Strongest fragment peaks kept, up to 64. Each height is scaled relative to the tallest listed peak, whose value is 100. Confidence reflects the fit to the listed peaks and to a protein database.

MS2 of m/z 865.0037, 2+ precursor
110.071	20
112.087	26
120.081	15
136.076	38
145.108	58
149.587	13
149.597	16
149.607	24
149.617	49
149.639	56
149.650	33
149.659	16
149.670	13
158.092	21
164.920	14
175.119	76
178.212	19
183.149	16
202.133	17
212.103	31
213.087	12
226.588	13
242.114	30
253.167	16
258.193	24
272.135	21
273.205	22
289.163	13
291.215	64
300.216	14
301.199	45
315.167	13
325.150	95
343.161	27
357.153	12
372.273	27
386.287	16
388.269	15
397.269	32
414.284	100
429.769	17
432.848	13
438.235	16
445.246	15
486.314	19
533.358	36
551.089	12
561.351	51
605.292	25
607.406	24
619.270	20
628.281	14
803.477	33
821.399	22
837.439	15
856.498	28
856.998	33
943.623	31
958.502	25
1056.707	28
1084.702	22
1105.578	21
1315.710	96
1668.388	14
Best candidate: (+144.10)-LRPLFSLLNQNNR
Posterior probability: 0.99
Close rivals: none
Modifications: an iTRAQ 4-plex tag on the N-terminus
Elemental formula: C74[13C]3H129N24[15N]O20
Calculated monoisotopic mass: 1727.9917 Da
Share of listed intensity explained: 35%
Bonds covered: 9 of 12
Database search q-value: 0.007
Species: Mus musculus
Precursor neutral mass: 1727.993 Da
Matched peaks:
ion	m/z
y1	175.119
y2	289.163
y8	958.502
y9	1105.578
y11	1315.710
b1	258.193
b6 2+	429.769
b7 2+	486.314
b8	1084.702
y1-NH3	158.092
y2-NH3	272.135
y5-NH3	628.281
b2-NH3	397.269
b4-NH3	607.406
a8	1056.707
precursor-NH3 2+	856.498
internal-NQN	357.153
internal-PLFS	445.246
imm(R-NH3)	112.087
imm(F)	120.081
intact tag	145.108
precursor-NH3 2+ isotope	856.998

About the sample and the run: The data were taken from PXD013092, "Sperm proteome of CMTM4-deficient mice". The sample comes from Mus musculus. Sample details: material: sperm; itraq mix: Cmtm4 knockout and wild type. Cleaved with trypsin. Mass spectrometer: Q Exactive.